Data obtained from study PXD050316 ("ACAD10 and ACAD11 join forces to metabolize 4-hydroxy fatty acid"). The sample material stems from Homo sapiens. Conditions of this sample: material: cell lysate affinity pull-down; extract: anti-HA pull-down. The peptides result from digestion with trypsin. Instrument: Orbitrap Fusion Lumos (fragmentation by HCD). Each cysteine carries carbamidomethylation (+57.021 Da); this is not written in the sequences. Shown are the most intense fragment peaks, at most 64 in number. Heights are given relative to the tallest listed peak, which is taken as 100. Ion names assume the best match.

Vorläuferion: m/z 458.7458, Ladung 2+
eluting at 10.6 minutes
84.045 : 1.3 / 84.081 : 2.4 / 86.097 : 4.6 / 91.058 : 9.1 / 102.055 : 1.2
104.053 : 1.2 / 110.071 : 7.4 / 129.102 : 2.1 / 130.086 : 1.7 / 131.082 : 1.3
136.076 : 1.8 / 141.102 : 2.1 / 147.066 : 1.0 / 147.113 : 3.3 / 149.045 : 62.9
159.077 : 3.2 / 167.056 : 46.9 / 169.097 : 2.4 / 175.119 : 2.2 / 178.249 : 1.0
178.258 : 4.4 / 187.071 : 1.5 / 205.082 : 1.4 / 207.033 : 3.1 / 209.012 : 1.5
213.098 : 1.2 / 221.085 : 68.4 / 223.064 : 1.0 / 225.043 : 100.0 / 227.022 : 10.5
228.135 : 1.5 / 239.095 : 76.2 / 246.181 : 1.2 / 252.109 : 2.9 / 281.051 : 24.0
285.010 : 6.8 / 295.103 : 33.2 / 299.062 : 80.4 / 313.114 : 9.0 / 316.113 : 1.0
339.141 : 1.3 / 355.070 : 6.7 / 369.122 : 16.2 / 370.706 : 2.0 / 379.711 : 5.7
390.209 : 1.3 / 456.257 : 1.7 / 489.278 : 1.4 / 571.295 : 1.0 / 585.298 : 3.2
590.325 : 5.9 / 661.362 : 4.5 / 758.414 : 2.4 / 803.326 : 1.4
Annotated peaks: 590.325 is y5 | 379.711 is y7 2+ | 661.362 is y6 | 159.077 is b2 | 758.414 is y7 | 175.119 is y1 | 370.706 is y7-H2O 2+ | 228.135 is a3 | 489.278 is y4 | 84.045 is imm(Q-NH3) | 390.209 is y3 | 131.082 is a2
Putative peptide: ASPATVQSR
Posterior probability: 0.85
Close rivals: other 0.15
Chemical formula: C37H65N13O14; Mass error: -0.4 ppm; Explained intensity: 5%; Bonds covered: 6 of 8; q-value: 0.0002; Protein match: Keratin, type I cytoskeletal 23 (KRT23, Q9C075); Taxon: Homo sapiens